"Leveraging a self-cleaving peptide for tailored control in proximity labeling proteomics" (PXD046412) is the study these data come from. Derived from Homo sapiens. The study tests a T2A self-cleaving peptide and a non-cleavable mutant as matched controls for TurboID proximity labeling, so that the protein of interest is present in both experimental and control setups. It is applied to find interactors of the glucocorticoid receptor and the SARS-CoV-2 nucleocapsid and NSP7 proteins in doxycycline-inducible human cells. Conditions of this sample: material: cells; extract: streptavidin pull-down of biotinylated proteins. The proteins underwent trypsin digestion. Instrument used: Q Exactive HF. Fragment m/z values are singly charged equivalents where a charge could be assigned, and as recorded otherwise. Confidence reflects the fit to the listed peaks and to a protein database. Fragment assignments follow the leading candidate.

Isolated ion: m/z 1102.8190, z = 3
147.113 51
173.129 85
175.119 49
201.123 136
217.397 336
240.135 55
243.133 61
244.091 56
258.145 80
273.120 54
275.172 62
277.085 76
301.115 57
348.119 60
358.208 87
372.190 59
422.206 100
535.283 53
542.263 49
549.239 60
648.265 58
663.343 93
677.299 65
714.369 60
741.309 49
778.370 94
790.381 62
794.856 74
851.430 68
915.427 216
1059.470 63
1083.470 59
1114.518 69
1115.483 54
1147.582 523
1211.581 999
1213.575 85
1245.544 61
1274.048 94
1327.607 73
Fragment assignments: 147.113 = y1 | 275.172 = y2 | 422.206 = y3 | 535.283 = y4 | 663.343 = y5 | 778.370 = y6 | 915.427 = y7 | 1114.518 = y9 | 1211.581 = y10 | 794.856 = y13++ | 1059.470 = y18++ | 201.123 = b2 | 258.145 = b3 | 372.190 = b4 | 648.265 = b6 | 358.208 = y3-CH4SO | 851.430 = y7-CH4SO | 1147.582 = y10-CH4SO | 1115.483 = y19-NH3++ | 240.135 = b3-H2O | 173.129 = a2 | 243.133 = LE internal | 244.091 = NE internal | 273.120 = TGN internal | 277.085 = EM[Oxidation] internal | 301.115 = GNE internal | 549.239 = PAQHD internal | 677.299 = PAQHDQ internal
Putative IDs:
1) VTGNEM[Oxidation]LGLEEGDLEDDFDPAQHDQLM[Oxidation]QK: 0.99
Mods: oxidation on M6 and oxidation on M27 | Elemental formula: C137H212N36O55S2 | Share of listed intensity explained: 77% | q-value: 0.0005 | Protein match: Protein KRI1 homolog (KRI1, Q8N9T8) | Position in protein: 371-399 | Species: Homo sapiens | Precursor neutral mass: 3305.435 Da | Order not fixed by the main ion series: V1-T2, E5-M6, L7-E11, G12-D16, D17-D19, A21-Q22